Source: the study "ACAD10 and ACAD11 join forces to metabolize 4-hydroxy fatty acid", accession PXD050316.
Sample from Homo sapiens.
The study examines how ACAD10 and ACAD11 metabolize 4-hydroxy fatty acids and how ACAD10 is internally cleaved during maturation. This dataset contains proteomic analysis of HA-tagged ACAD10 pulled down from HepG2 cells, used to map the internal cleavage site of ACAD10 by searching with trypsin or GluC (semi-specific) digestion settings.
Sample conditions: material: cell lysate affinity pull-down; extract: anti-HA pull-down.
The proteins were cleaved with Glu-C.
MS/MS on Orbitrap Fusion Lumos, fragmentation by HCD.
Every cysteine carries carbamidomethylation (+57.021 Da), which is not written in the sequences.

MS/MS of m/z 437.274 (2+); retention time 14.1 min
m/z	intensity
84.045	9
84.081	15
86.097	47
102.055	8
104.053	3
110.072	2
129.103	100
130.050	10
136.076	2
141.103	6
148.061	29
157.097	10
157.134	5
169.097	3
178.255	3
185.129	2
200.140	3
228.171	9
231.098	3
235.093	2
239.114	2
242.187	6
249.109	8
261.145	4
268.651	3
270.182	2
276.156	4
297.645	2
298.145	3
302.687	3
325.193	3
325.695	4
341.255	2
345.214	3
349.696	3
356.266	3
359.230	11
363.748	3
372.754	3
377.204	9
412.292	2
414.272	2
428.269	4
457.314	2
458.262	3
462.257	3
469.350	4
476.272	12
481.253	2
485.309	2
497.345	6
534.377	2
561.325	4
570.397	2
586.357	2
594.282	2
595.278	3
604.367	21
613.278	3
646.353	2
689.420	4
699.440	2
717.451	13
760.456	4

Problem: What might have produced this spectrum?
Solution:
  GVIKVKTE - 0.99

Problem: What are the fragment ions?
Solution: a2 129.103, imm. L/I 86.097, y1 148.061, y5 604.367, imm. K-NH3 84.081, y6 717.451, y4 476.272, y6^2+ 359.230, b2 157.097, y1-H2O 130.050, KV internal 228.171, imm. E-H2O 84.045, y3 377.204, imm. E 102.055, y2 249.109, a3 242.187, b5 497.345, precursor-H2O^2+ 428.269, a5 469.350, y2-H2O 231.098, KVK internal 356.266, y5^2+ 302.687, b7^2+ 363.748, y4-H2O 458.262, y5-H2O 586.357, y6-H2O 699.440, b3 270.182, VIK internal 341.255, KVKT internal 457.314

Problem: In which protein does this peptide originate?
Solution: GTP-binding protein 4 (GTPBP4, Q9BZE4), residues 327 to 334.

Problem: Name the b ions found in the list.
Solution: b2, b3, b5 and b7.

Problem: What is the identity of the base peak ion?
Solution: The identity of the m/z 129.103 peak is a2: the first 2 residues (GV), charge 1+, minus CO.